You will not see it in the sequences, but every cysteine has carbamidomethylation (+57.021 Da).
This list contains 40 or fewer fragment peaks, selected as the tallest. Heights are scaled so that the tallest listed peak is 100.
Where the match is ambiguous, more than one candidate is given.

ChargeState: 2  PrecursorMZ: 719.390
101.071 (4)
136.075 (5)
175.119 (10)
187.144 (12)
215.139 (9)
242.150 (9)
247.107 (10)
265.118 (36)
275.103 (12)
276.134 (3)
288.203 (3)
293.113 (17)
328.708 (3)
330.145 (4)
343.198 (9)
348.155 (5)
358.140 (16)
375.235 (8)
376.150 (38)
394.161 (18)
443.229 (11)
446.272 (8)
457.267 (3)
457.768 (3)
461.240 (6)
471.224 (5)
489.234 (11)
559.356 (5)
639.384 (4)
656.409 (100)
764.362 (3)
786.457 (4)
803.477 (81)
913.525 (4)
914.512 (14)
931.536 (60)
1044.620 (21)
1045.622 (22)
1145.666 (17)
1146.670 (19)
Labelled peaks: y1 = 175.12, y2 = 288.20, y3 = 375.24, y4 = 446.27, y5 = 559.36, y6 = 656.41, y6++ = 328.71, y7 = 803.48, y8 = 931.54, y9 = 1044.62, y10 = 1145.67, b2 = 293.11, b3 = 394.16, y6-NH3 = 639.38, y7-NH3 = 786.46, y8-H2O = 913.53, y8-NH3 = 914.51, y8-H2O++ = 457.27, b2-H2O = 275.10, b3-H2O = 376.15, b4-H2O = 489.23, b6-H2O = 764.36, a2 = 265.12, int(TL-CO) = 187.14, int(TL) = 215.14, int(LQ) = 242.15, int(QF) = 276.13, int(TLQ) = 343.20, Q immonium = 101.07, Y immonium = 136.08, y8-H2O++ M+1 = 457.77, y9 M+1 = 1045.62, y10 M+1 = 1146.67
Proposed sequence: EYTLQFPLASIR - almost certain, 99%
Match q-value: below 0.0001; Observed mass: 1436.765 Da; Order not fixed by the main ion series: E1-Y2

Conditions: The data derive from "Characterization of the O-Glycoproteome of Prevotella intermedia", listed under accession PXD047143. Source species: Prevotella intermedia ATCC 25611 = DSM 20706. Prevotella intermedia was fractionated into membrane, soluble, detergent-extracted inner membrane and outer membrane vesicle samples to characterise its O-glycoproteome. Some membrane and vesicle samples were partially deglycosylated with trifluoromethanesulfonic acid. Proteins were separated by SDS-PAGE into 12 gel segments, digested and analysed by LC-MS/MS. The sample: strain: ATCC 25611. Peptides were produced with trypsin as the protease. Mass spectrometer: Orbitrap Fusion Lumos.